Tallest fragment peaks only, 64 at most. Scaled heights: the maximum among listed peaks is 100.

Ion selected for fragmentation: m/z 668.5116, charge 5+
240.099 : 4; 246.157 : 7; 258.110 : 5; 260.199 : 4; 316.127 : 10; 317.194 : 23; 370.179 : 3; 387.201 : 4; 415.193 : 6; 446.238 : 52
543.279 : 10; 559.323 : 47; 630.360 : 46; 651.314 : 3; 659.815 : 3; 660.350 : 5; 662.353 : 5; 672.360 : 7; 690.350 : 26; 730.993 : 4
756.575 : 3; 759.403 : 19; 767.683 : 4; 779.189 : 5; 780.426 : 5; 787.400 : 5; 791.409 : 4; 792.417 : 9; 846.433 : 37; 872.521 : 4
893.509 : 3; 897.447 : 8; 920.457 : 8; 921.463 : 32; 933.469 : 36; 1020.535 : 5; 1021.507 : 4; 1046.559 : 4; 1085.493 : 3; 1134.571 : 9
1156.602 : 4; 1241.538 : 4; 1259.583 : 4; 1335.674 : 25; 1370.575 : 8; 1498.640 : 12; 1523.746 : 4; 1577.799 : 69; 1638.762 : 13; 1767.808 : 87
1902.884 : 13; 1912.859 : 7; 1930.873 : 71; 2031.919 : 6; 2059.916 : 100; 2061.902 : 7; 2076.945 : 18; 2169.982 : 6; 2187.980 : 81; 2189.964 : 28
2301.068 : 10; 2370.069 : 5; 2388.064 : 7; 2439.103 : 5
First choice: AKVDEFPLC(+57.02)GHMVSDEYE(+57.02)QLSSEALEAAR
Reliability: 35%
Could also be: AKVDEFPLC(+57.02)GHM(+57.02)VSDEYEQLSSEALEAAR [15%]; AKVDEFPLC(+57.02)GH(+57.02)MVSDEYEQLSSEALEAAR [15%]; AKVDEFPLC(+57.02)GHMVSDE(+57.02)YEQLSSEALEAAR [5%]
Neutral mass: 3337.522 Da
Peak assignments (first sequence): y2+ = 246.157, y3+ = 317.194, y4+ = 446.238, y5+ = 559.323, y6+ = 630.360, y7+ = 759.403, y8+ = 846.433, y9+ = 933.469, y10+ = 1046.559, y13+ = 1523.746, y15+ = 1767.808, b5+ = 543.279, b6+ = 690.350, b7+ = 787.400, y11-H2O+ = 1156.602, b20-H2O+ = 2388.064, a6+ = 662.353

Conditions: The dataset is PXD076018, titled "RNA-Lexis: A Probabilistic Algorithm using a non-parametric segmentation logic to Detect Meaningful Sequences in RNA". In terms of species, the sample is from Homo sapiens. For digestion, trypsin was used. Instrument used: Orbitrap Exploris 480. Fragment m/z values are singly charged equivalents where a charge could be assigned, and as recorded otherwise.